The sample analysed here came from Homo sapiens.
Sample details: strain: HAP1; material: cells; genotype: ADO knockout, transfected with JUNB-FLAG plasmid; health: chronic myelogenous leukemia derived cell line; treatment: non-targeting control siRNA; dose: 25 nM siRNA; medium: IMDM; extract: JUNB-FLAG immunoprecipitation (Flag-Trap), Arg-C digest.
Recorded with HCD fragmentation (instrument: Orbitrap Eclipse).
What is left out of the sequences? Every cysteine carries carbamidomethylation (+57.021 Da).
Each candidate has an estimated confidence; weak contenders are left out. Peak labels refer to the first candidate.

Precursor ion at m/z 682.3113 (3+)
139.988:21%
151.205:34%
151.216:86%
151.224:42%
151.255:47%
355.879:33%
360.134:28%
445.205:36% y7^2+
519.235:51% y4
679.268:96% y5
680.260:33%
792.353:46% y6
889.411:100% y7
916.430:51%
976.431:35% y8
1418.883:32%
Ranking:
1) GTSFLNAYTNSPICCPSR [good]
Modified residues: only the fixed ones; Monoisotopic mass: 2043.9142 Da; Share of listed intensity explained: 47%; Bonds covered: 5 of 17; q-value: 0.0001; Protein: Arylsulfatase K (ARSK, Q6UWY0); Location: 67-84; Species: Homo sapiens; Precursor neutral mass: 2043.912 Da; Order not shown by the fragments: G1-N10, C15-R18